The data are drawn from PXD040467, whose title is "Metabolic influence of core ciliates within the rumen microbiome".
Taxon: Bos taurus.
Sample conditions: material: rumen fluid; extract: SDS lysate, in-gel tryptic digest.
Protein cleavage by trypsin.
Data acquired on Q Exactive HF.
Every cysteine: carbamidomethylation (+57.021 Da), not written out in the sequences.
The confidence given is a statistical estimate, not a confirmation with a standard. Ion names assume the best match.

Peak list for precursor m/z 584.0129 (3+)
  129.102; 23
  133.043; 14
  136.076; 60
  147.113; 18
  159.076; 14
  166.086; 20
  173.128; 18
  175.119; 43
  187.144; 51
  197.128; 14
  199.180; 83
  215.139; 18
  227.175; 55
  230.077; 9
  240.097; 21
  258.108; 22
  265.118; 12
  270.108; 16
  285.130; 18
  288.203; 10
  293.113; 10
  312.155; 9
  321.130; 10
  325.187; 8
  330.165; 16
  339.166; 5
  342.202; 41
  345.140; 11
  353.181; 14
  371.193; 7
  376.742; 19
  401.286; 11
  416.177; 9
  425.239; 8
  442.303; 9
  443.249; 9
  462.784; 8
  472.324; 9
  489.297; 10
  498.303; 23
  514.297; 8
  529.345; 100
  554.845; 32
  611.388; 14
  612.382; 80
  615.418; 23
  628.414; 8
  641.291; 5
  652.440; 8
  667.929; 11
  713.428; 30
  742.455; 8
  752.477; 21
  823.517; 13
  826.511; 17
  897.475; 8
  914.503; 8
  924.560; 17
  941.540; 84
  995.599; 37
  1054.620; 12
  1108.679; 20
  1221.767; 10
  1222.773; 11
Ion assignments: b2 159.076, y1 175.119, b3-H2O 270.108, y2 288.203, internal-SEQ 345.140, internal-EQI-H2O 353.181, internal-EQI 371.193, y6²⁺ 376.742, y3 401.286, b4 416.177, y8²⁺ 462.784, y9-H2O²⁺ 489.297, y9²⁺ 498.303, y10²⁺ 554.845, y11²⁺ 611.388, y5 615.418, y12²⁺ 667.929, y6 752.477, y7 823.517, y8 924.560, y9 995.599, y10 1108.679, y11 1221.767, y11 M+1 1222.773
Likeliest peptide: ASEQILLATAHTLLLR 99%
Chemical formula: C78H136N22O23
Intensity explained: 29%
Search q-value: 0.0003
Source protein: Lactoperoxidase (LPO, P80025)
Measured neutral mass: 1749.017 Da
Order not shown by the fragments: A1-S2, E3-Q4, T12-L13